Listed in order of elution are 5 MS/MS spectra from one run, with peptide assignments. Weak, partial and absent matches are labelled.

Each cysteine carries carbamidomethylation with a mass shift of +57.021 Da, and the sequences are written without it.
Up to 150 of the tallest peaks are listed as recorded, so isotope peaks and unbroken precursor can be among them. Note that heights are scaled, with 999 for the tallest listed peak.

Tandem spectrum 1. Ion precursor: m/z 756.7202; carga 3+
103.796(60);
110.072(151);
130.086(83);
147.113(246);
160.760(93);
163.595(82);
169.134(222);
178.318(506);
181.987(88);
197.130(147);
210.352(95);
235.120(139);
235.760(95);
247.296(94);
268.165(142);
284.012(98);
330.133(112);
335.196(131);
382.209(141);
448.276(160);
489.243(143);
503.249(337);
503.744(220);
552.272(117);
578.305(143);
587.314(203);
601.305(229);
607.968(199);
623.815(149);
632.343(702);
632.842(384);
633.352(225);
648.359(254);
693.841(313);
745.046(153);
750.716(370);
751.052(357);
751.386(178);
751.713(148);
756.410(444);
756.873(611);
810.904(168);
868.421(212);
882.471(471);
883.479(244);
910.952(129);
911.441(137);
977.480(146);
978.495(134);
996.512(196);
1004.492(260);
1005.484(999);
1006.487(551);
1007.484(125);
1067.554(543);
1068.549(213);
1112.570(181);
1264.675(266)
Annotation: 147.113 [y1 +K]; 335.196 [y3 +ST]; 448.276 [y4 +I]; 648.359 [y6 +AE]; 882.471 [y8 +PH]; 996.512 [y9 +N]; 1067.554 [y10 +A]; 632.343 [y12 2+ +PV]; 868.421 [b7]; 1005.484 [b8 +H]; 503.249 [b8 2+]; 601.305 [b10 2+ +PV]; 693.841 [b12 2+ +AN]; 810.904 [b14 2+ +PH]; 910.952 [b16 2+ +AE]; 130.086 [y1-NH3]; 623.815 [y12-NH3 2+]; 977.480 [a8]; 750.716 [prec-H2O 3+]; 169.134 [PV-CO internal]; 197.130 [PV internal]; 235.120 [HP internal]; 382.209 [PVAN internal]; 110.072 [imm H]; 632.842 [y12 2+ 13C]; 751.052 [prec-H2O 3+ 13C]; 751.386 [prec-H2O 3+ 13C2]; 883.479 [y8 13C]; 1006.487 [b8 13C]; 1007.484 [b8 13C2]; 1068.549 [y10 13C]
Hits:
* EQ[Deamidated]DQRPLHPVANPHAEISTK (45%)
* EQDQ[Deamidated]RPLHPVANPHAEISTK (40%)
Too few site-determining ions to place the modification firmly.
From protein: Cell growth-regulating nucleolar protein (LYAR, Q9NX58)

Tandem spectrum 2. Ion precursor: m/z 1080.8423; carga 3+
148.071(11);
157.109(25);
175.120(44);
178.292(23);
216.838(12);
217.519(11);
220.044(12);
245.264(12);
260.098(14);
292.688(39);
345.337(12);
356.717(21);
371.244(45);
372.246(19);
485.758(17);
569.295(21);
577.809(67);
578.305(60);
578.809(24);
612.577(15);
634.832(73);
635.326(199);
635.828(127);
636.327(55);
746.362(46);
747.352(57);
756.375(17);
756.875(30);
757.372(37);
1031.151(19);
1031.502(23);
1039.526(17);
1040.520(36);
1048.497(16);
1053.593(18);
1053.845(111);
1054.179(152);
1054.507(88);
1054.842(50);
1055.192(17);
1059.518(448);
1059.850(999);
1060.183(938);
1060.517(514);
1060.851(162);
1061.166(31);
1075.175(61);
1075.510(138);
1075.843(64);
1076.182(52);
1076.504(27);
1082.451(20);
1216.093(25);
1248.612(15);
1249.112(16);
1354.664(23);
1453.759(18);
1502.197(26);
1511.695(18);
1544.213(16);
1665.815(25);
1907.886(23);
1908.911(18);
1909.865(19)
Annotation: 175.120 [y1 +R]; 371.244 [y3 +PV]; 292.688 [y5 2+ +GR]; 356.717 [y6 2+ +Q]; 577.809 [y11 2+]; 634.832 [y12 2+ +N]; 756.375 [y15 2+ +GAD]; 747.352 [b6]; 1040.520 [b9 +PPV]; 1354.664 [b12 +QGE]; 157.109 [y1-H2O]; 569.295 [y11-NH3 2+]; 1059.518 [prec-CH4SO 3+]; 1075.175 [prec-NH3 3+]; 372.246 [y3 13C]; 578.305 [y11 2+ 13C]; 578.809 [y11 2+ 13C2]; 756.875 [y15 2+ 13C]; 757.372 [y15 2+ 13C2]; 1059.850 [prec-CH4SO 3+ 13C]; 1060.183 [prec-CH4SO 3+ 13C2]; 1060.517 [prec-CH4SO 3+ 13C3]; 1075.510 [prec-NH3 3+ 13C]; 1075.843 [prec-NH3 3+ 13C2]; 1076.182 [prec-NH3 3+ 13C3]
Hits:
* RPQ[Deamidated]YSNPPVQGEVM[Oxidation]EGADNQGAGEQGRPVR (30%)
* RPQYSN[Deamidated]PPVQGEVM[Oxidation]EGADNQGAGEQGRPVR (30%)
* RPQYSNPPVQ[Deamidated]GEVM[Oxidation]EGADNQGAGEQGRPVR (15%)
* RPQYSNPPVQGEVM[Oxidation]EGADN[Deamidated]QGAGEQGRPVR (5%)
Too few site-determining ions to place the modification firmly.

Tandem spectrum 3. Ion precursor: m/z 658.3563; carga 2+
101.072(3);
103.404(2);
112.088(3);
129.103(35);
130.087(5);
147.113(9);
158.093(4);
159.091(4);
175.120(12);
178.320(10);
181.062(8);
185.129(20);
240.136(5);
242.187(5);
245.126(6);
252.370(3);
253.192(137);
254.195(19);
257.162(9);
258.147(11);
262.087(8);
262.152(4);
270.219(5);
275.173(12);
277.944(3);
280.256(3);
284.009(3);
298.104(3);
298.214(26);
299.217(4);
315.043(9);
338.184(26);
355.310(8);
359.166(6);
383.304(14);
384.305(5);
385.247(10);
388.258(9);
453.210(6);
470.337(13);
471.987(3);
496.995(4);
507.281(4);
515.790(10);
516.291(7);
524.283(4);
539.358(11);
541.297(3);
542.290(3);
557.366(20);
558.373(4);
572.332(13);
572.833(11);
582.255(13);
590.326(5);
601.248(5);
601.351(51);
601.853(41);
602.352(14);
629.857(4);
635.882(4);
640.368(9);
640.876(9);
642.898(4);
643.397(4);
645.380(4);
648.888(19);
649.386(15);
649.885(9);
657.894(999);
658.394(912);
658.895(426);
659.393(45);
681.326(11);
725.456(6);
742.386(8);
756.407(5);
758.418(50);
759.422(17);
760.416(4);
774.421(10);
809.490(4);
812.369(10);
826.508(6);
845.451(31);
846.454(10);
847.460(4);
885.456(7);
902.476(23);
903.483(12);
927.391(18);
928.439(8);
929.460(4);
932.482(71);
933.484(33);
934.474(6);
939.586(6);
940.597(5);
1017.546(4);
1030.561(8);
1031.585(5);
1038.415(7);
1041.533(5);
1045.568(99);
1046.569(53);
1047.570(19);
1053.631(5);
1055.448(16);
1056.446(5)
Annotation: 147.113 [y1 +K]; 275.173 [y2 +Q]; 388.258 [y3 +I]; 645.380 [y5 +AW]; 774.421 [y6 +Q[Deamidated]]; 902.476 [y7 +Q]; 1030.561 [y8 +K]; 515.790 [y8 2+]; 572.332 [y9 2+ +I]; 629.857 [y10 2+ +D]; 542.290 [b5]; 742.386 [b7 +Q[Deamidated]A]; 928.439 [b8 +W]; 1041.533 [b9 +I]; 129.103 [y1-H2O]; 130.087 [y1-NH3]; 257.162 [y2-H2O]; 885.456 [y7-NH3]; 507.281 [y8-NH3 2+]; 524.283 [b5-H2O]; 258.147 [a3]; 101.072 [imm Q]; 159.091 [imm W]; 516.291 [y8 2+ 13C]; 572.833 [y9 2+ 13C]; 903.483 [y7 13C]
Hits:
* GDIKQQ[Deamidated]AWIQK (90%)
Matched intensity: 6% | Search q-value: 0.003 | From protein: Cell growth-regulating nucleolar protein (LYAR, Q9NX58)

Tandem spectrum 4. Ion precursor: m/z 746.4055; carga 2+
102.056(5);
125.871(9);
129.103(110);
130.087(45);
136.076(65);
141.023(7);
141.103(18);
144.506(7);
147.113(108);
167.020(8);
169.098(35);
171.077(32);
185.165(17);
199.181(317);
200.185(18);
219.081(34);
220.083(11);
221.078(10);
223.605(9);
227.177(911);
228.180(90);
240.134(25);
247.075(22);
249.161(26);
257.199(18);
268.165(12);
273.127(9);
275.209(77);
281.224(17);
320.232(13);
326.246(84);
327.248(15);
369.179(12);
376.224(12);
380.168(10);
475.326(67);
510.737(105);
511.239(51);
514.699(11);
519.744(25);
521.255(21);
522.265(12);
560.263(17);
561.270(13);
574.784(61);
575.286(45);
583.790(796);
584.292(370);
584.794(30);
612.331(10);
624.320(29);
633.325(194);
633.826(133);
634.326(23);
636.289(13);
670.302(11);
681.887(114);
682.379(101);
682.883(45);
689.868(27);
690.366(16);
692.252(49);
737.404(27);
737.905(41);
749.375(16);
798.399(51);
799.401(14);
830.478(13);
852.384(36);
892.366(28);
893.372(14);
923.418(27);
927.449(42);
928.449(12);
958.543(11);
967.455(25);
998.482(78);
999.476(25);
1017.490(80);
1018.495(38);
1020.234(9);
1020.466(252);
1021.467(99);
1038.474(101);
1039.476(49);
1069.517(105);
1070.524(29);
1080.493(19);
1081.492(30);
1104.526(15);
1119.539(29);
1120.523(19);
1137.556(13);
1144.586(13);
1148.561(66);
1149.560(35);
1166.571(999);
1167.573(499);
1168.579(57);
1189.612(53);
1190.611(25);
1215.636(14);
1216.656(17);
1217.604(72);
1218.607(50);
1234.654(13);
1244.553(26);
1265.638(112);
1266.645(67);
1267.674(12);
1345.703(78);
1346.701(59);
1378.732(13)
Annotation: 147.113 [y1 +K]; 275.209 [y2 +K]; 475.326 [y4 +SL]; 612.331 [y5 +D[Cation:Na]]; 798.399 [y7 +GE]; 927.449 [y8 +E]; 998.482 [y9 +A]; 1069.517 [y10 +A]; 1166.571 [y11 +P]; 583.790 [y11 2+]; 1265.638 [y12 +V]; 633.325 [y12 2+]; 1378.732 [y13 +L]; 689.868 [y13 2+]; 227.177 [b2 +LL]; 326.246 [b3 +V]; 1017.490 [b10]; 1104.526 [b11 +S]; 1217.604 [b12 +L]; 1345.703 [b13 +K]; 129.103 [y1-H2O]; 130.087 [y1-NH3]; 257.199 [y2-H2O]; 1148.561 [y11-H2O]; 574.784 [y11-H2O 2+]; 624.320 [y12-H2O 2+]; 199.181 [a2]; 1189.612 [a12]; 737.404 [prec-H2O 2+]; 141.103 [PA-CO internal]; 169.098 [PA internal]; 240.134 [PAA internal]; 268.165 [VPA internal]; 369.179 [PAAE internal]; 102.056 [imm E]; 200.185 [a2 13C]; 228.180 [b2 13C]; 327.248 [b3 13C]; 575.286 [y11-H2O 2+ 13C]; 584.292 [y11 2+ 13C]; 584.794 [y11 2+ 13C2]; 633.826 [y12 2+ 13C]; 634.326 [y12 2+ 13C2]; 690.366 [y13 2+ 13C]; 737.905 [prec-H2O 2+ 13C]; 799.401 [y7 13C]; 928.449 [y8 13C]; 1018.495 [b10 13C]; 1070.524 [y10 13C]; 1149.560 [y11-H2O 13C]; 1167.573 [y11 13C]; 1168.579 [y11 13C2]; 1190.611 [a12 13C]; 1218.607 [b12 13C]; 1266.645 [y12 13C]; 1346.701 [b13 13C]
Hits:
* LLVPAAEGEDSLKK with a sodium ion in place of a proton (+21.982 Da); the site is not settled (90%)
From protein: KH domain-containing RNA-binding protein QKI (QKI, Q96PU8)

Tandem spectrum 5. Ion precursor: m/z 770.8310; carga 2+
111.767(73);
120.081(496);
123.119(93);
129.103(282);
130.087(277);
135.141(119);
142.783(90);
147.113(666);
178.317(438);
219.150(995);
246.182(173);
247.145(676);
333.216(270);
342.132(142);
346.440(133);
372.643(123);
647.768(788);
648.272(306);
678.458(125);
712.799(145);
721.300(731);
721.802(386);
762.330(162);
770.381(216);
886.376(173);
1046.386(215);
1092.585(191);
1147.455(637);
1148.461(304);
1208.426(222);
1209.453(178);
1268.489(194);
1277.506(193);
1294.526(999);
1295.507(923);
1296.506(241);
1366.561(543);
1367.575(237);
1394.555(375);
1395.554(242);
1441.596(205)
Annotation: 147.113 [y1 +K]; 246.182 [y2 +V]; 333.216 [y3 +S]; 886.376 [y8]; 1147.455 [y10 +TC]; 1294.526 [y11 +F]; 647.768 [y11 2+]; 1441.596 [y12 +F]; 721.300 [y12 2+]; 247.145 [b2 +VF]; 1394.555 [b12]; 129.103 [y1-H2O]; 130.087 [y1-NH3]; 1277.506 [y11-NH3]; 219.150 [a2]; 1366.561 [a12]; 762.330 [prec-NH3 2+]; 120.081 [imm F]; 648.272 [y11 2+ 13C]; 721.802 [y12 2+ 13C]; 1148.461 [y10 13C]; 1367.575 [a12 13C]; 1395.554 [b12 13C]
Hits:
* VFFTCNACGESVK + a sodium ion in place of a proton (+21.982 Da) (site open) (90%)
From protein: Cell growth-regulating nucleolar protein (LYAR, Q9NX58)

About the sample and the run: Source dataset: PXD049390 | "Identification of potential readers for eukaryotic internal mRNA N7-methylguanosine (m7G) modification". Origin (species): Homo sapiens. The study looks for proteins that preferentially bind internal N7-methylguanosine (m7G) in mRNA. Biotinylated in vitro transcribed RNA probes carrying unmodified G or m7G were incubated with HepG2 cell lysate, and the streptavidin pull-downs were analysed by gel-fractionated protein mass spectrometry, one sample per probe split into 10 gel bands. Recorded for this sample: strain: HepG2; material: cell lysate; extract: biotinylated RNA probe streptavidin pull-down; fraction: gel band 06. Enzymatic digestion was performed using trypsin. Data were collected on Orbitrap Fusion Lumos.